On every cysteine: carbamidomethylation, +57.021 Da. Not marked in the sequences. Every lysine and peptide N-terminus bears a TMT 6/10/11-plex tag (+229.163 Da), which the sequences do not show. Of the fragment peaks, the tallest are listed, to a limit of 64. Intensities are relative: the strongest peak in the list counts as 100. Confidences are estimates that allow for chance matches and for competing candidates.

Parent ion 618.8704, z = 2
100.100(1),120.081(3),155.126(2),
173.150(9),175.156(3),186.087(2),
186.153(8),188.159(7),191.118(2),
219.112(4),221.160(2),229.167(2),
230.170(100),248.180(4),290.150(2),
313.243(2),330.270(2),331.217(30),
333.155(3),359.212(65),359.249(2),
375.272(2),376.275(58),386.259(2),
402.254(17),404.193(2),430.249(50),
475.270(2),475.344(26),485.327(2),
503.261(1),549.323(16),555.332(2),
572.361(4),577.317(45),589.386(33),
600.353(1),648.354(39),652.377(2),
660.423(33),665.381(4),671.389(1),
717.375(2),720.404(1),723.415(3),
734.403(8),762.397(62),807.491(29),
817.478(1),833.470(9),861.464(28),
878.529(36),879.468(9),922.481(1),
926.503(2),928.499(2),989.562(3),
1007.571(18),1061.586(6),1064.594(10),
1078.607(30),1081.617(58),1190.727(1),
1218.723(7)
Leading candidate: EAFANVK
Confidence: 99%
Chemical formula: C51[13C]8H95N11[15N]2O15 | Monoisotopic mass: 1235.7280 Da | Error: -1.4 ppm | Matched intensity: 77% | Protein match: UPF0342 protein SAV1845 (SAV1845, Q99T33) | Location: 27-33 | Observed mass: 1235.726 Da | Residues the ladder does not order: none
Assignments:
  120.081 immonium F
  186.087 int. AN
  191.118 int. AF-28
  219.112 int. AF
  230.170 whole tag
  290.150 int. AFA
  331.217 a1
  333.155 int. FAN
  359.212 b1
  359.249 y1-17
  376.275 y1
  402.254 a2
  404.193 int. AFAN
  430.249 b2
  475.344 y2
  549.323 a3
  572.361 y3-17
  577.317 b3
  589.386 y3
  648.354 b4
  660.423 y4
  734.403 a5
  762.397 b5
  807.491 y5
  833.470 a6
  861.464 b6
  878.529 y6

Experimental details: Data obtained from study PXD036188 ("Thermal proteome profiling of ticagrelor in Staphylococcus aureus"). Sample from Staphylococcus aureus. Sample details: tmt mix: ticagrelor doses and temperatures (2D thermal proteome profiling). The digest was prepared with trypsin. MS used: Q Exactive.